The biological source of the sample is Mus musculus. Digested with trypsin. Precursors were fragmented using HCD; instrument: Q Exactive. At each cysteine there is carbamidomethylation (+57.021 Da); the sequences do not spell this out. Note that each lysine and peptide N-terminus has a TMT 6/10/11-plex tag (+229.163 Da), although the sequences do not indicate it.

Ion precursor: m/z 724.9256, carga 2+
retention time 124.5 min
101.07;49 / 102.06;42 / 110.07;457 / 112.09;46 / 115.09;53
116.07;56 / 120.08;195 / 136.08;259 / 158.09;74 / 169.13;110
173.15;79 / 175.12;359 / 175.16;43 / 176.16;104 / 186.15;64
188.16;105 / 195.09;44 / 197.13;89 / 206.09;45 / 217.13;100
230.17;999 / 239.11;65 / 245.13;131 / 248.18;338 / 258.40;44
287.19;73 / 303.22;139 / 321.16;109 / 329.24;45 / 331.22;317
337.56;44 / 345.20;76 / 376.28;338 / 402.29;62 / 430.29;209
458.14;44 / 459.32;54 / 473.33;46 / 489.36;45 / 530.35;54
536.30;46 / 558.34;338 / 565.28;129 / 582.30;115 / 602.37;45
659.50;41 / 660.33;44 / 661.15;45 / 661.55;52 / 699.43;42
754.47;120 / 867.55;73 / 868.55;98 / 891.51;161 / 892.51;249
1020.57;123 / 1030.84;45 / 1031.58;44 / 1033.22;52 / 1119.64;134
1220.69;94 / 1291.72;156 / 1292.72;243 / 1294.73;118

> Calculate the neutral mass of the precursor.
1447.837 Da, obtained as 2 × (m/z − 1.00728).

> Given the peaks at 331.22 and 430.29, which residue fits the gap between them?
Subtraction gives 99.07, which matches the residue mass of valine (V) (99.07).

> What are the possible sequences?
{"TVQPVLPFYR": "near certain"}

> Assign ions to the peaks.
{"101.07": "Q immonium", "112.09": "R-NH3 immonium", "120.08": "F immonium", "136.08": "Y immonium", "158.09": "y1-NH3", "175.12": "y1", "230.17": "cleaved tag", "303.22": "a1", "321.16": "y2-NH3", "331.22": "b1", "402.29": "a2", "430.29": "b2", "530.35": "a3", "558.34": "b3", "565.28": "y4-NH3", "582.30": "y4", "754.47": "b5", "867.55": "b6", "891.51": "y7"}

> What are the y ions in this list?
y1, y4 and y7.

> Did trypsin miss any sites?
Missed sites: 0.

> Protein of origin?
Zinc finger protein basonuclin-1 (Bnc1, O35914), residues 452 to 461.